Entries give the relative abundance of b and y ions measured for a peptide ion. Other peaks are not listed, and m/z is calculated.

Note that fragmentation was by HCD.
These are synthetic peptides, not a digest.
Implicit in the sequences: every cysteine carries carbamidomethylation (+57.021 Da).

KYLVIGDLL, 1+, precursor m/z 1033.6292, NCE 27
905.534/50 [y8];902.535/999 [b8];789.451/709 [b7];
742.471/70 [y7];674.424/180 [b6];629.387/150 [y6];
617.402/849 [b5];530.318/90 [y5];504.318/539 [b4];
405.250/100 [b3]

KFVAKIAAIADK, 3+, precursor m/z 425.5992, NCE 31
900.551/151 [y9];829.514/94 [y8];758.492/19 [b7];
701.419/340 [y7];588.335/999 [y6];574.371/509 [b5];
573.848/340 [y11++];564.842/38 [b11++];517.298/566 [y5];
500.314/189 [y10++];450.779/151 [y9++];446.261/585 [y4];
415.261/151 [y8++];379.750/38 [b7++];375.239/132 [b3];
351.213/38 [y7++];344.231/75 [b6++];333.177/604 [y3];
287.689/19 [b5++];276.171/57 [b2];262.140/377 [y2];
147.113/566 [y1]

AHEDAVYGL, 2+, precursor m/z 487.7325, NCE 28
843.363/230 [b8];786.342/270 [b7];623.278/999 [b6];
524.210/450 [b5];453.173/100 [b4];352.187/220 [y3];
338.146/60 [b3];209.103/90 [b2];189.123/649 [y2];
132.102/350 [y1]